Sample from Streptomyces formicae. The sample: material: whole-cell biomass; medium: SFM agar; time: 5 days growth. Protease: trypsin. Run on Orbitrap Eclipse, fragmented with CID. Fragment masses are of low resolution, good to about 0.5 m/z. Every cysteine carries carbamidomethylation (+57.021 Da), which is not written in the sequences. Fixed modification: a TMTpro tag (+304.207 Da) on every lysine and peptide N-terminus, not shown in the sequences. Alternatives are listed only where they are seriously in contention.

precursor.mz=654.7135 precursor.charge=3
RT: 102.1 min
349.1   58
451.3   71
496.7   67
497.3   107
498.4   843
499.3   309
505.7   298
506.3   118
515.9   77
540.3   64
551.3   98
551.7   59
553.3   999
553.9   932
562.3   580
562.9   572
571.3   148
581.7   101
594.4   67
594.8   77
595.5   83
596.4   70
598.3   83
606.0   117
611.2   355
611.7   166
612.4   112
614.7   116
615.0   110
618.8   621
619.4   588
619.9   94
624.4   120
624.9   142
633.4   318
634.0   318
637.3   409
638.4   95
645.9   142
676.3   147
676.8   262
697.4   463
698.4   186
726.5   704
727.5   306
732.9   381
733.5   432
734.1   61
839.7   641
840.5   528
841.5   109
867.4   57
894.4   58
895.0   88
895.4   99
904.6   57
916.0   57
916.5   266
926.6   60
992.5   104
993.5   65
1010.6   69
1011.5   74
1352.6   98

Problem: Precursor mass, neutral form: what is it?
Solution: 1961.119 Da; that is (m/z − 1.00728) times 3.

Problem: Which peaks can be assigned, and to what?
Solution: 498.4 y4, 499.3 y4 isotope, 553.3 b7-18(2+), 562.3 b7(2+), 594.4 y5-17, 611.7 y5, 618.8 b8(2+), 624.4 y11-18(2+), 633.4 y11(2+), 676.8 b9(2+), 697.4 b3, 698.4 b3 isotope, 726.5 y6, 727.5 y6 isotope, 732.9 b10(2+), 839.7 y7, 895.0 b13(2+), 992.5 b6-18, 1010.6 b6

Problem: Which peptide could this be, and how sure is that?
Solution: QYTPDTILDIPLLR
Assignment confidence: 99%

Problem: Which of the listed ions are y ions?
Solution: y4, y5, y6, y7 and y11.